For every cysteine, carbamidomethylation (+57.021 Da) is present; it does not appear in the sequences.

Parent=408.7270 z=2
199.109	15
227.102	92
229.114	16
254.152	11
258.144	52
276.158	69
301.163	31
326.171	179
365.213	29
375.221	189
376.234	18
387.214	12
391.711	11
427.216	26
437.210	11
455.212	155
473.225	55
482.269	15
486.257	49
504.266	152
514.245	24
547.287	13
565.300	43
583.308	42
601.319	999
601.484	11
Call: SKPEVEK - 0.99
Mass error: +0.7 ppm | Share of listed intensity explained: 89% | Bonds covered: 5 of 6 | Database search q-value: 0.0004
Fragment ions: y5 601.319, y3 375.221, internal PEV 326.171, internal PEVE 455.212, y4 504.266, internal PE 227.102, y2 276.158, y2-H2O 258.144, y4-H2O 486.257, y5-H2O 583.308, y5^2 301.163, y6^2 365.213, b2-NH3 199.109

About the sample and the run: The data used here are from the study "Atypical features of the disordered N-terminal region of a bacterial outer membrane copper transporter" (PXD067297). Sampled organism(s): Caulobacter vibrioides NA1000. Proteolysis: trypsin. Data were collected on timsTOF Pro.